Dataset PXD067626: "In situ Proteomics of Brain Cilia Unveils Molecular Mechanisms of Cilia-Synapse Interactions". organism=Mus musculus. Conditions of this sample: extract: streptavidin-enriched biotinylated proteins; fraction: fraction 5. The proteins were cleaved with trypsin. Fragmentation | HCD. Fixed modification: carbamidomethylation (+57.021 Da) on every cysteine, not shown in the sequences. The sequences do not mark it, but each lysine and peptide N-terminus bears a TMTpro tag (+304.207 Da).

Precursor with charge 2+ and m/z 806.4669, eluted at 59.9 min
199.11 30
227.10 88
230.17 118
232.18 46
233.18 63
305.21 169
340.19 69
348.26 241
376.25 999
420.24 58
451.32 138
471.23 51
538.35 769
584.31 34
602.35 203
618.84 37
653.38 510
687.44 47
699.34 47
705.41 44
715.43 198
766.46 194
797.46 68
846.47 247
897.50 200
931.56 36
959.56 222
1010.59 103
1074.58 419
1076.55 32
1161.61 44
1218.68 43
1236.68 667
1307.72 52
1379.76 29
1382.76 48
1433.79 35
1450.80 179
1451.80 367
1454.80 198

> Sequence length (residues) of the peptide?
The peptide has 9 residues.

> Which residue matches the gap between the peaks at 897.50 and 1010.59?
Delta = 113.09; match: leucine or isoleucine (L/I) (residue mass 113.08).

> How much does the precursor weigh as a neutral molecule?
M = (m/z − 1.00728) × 2 = 1610.919 Da.

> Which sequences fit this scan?
APEIMLN(deam)SK
Assignment confidence: confident

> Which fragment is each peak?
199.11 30 internal PE-28
227.10 88 internal PE
230.17 118 none
232.18 46 none
233.18 63 none
305.21 169 intact tag
340.19 69 internal PEI
348.26 241 a1
376.25 999 b1
420.24 58 none
451.32 138 y1
471.23 51 internal PEIM
538.35 769 y2
584.31 34 internal PEIML
602.35 203 b3
618.84 37 y8^2
653.38 510 y3
687.44 47 a4
699.34 47 internal PEIMLN(deam)
705.41 44 none
715.43 198 b4
766.46 194 y4
797.46 68 precursor-18^2
846.47 247 b5
897.50 200 y5
931.56 36 a6
959.56 222 b6
1010.59 103 y6
1074.58 419 b7
1076.55 32 none
1161.61 44 b8
1218.68 43 y8-18
1236.68 667 y8
1307.72 52 none
1379.76 29 none
1382.76 48 none
1433.79 35 none
1450.80 179 none
1451.80 367 none
1454.80 198 none

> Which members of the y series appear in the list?
y1, y2, y3, y4, y5, y6 and y8.

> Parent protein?
Mitogen-activated protein kinase 1 (Mapk1, P63085), residues 193 to 201 (not unique: other genes encoding it, 2).

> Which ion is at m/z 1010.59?
The signal at m/z 1010.59 is annotated y6: the last 6 residues (IMLNSK), charge 1+.